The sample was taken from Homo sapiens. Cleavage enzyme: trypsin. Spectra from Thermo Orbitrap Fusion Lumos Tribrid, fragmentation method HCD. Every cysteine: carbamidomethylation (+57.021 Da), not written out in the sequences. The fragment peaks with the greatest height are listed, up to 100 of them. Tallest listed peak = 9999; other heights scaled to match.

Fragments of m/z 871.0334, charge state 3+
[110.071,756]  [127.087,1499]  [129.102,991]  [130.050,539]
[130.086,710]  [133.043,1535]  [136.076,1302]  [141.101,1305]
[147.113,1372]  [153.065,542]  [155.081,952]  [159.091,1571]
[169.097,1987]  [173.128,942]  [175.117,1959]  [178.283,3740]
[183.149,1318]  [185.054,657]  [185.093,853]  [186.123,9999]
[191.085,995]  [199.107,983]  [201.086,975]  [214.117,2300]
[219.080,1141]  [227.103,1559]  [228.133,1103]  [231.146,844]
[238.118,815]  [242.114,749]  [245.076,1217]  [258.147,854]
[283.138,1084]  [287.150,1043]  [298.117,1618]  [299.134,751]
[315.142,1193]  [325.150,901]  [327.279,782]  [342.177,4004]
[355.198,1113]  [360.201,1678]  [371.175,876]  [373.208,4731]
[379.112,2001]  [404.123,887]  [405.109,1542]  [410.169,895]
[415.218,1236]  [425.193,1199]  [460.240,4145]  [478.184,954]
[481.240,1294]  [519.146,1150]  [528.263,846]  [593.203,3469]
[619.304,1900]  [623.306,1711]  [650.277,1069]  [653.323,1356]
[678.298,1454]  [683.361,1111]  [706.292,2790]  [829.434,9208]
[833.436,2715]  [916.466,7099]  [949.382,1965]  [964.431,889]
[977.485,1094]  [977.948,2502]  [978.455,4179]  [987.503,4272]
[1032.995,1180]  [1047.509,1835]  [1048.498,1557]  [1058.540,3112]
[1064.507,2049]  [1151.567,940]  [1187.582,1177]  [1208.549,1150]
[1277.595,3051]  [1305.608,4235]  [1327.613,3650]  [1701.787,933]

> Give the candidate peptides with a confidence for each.
M[+15.9949]ACVDINECDEAEAASPLCVNAR 0.99

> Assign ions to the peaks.
829.434 y7 | 916.466 y8 | 987.503 y9 | 593.203 b5 | 1058.540 y10 | 706.292 b6 | 379.112 b3 | 949.382 b8 | 175.117 y1 | 619.304 y5 | 360.201 y3 | 405.109 int. ECD | 133.043 immonium C(cam) | 678.298 a6 | 415.218 y7^2 | 1187.582 y11 | 519.146 int. NECD | 219.080 b2 | 191.085 a2 | 478.184 b4 | 155.081 b2-CH4SO | 404.123 int. NEC | 371.175 int. PLC